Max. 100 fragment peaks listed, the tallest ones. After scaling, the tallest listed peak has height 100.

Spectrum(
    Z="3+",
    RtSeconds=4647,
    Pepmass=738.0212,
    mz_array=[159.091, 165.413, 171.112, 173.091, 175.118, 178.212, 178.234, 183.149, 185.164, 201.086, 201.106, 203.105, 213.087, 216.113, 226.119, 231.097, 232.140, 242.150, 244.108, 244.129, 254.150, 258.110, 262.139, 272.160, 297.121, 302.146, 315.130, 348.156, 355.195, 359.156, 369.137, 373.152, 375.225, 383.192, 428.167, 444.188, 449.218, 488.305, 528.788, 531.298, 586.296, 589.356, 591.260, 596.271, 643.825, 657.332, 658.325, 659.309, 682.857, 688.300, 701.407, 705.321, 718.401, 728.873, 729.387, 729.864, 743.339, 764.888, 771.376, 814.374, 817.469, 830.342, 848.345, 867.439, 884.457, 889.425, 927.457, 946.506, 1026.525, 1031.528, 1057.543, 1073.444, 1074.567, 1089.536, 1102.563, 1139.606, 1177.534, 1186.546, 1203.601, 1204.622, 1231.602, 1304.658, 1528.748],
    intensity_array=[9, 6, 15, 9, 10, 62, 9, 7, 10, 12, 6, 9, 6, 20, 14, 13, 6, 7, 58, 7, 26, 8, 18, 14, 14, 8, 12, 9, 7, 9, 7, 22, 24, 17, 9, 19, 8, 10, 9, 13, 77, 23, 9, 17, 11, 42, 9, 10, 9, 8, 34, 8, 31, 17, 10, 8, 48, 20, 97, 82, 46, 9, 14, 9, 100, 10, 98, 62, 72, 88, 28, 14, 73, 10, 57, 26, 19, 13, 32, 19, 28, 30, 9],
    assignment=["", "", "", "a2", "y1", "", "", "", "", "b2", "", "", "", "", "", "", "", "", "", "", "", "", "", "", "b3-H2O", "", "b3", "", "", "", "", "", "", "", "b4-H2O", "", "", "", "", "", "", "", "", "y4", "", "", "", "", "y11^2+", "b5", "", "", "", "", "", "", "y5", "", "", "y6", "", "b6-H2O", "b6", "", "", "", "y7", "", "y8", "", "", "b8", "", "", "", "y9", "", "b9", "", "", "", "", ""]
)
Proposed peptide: EANMK[GG]C[Carbamidomethyl]PQIVIAFYEER, high
Chemical formula: C96H150N26O30S2
Share of listed intensity explained: 24%
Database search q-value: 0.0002
Protein match: Chromobox protein homolog 3 (CBX3, Q13185)
Protein's organism: Homo sapiens
Probable co-eluting peptide: GLTEQEVETILDK/2 at m/z 737.89, with 171.112 = b2, 262.139 = y2, 272.160 = b3, 375.225 = y3, 488.305 = y4, 589.356 = y5, 718.401 = y6, 817.469 = y7, 946.506 = y8, 1074.567 = y9, 1304.658 = y11

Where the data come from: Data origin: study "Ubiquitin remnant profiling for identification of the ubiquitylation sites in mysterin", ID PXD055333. The sample is from Homo sapiens. The sample: strain: HEK293T; material: cells; genotype: mysterin RING finger and ATPase mutant (H4014N/K2426A/K2775A) overexpression; extract: K-ε-GG ubiquitin remnant peptide enrichment. The protein sample was treated with trypsin for digestion. Spectra were acquired by HCD fragmentation; the instrument was Orbitrap Fusion Lumos.